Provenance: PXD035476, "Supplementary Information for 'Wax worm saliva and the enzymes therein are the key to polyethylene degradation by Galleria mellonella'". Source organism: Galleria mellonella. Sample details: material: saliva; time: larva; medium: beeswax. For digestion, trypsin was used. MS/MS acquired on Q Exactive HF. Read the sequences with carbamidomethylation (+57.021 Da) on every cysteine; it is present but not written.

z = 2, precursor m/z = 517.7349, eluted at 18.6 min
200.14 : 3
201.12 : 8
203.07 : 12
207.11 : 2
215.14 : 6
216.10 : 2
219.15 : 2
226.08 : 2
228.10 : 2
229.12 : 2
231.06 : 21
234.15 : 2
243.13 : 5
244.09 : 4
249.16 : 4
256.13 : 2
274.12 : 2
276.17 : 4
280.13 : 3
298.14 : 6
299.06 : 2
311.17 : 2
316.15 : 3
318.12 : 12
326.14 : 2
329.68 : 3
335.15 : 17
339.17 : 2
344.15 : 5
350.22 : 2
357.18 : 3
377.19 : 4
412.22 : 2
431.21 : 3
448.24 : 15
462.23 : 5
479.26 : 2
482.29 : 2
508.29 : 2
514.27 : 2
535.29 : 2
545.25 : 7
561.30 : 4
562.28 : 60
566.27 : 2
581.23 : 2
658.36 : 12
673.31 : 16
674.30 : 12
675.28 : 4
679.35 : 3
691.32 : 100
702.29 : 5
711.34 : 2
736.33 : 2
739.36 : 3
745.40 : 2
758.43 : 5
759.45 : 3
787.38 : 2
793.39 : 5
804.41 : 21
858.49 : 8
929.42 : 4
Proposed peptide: DDLEVDNSK - 95%
Formula: C41H67N11O20
Share of listed intensity explained: 60%
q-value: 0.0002
Protein match: BTB/POZ domain-containing protein 17 (LOC113510004, A0ABM3N3G1)
Observed mass: 1033.455 Da
Peak identities:
y6 691.32
y5 562.28
b2 231.06
y7 804.41
y6-H2O 673.31
a2 203.07
y6-NH3 674.30
DL-CO internal 201.12
y5-NH3 545.25
LE-CO internal 215.14
b3 344.15
LE internal 243.13
a3 316.15
DL internal 229.12
y2 234.15
y7-NH3 787.38
b3-H2O 326.14
Further peaks fit a co-eluting peptide: LVHEAENVPVGETR [z=3] - y2 276.17, b3 350.22, y4 462.23, b4 479.26, y5 561.30, b7 793.39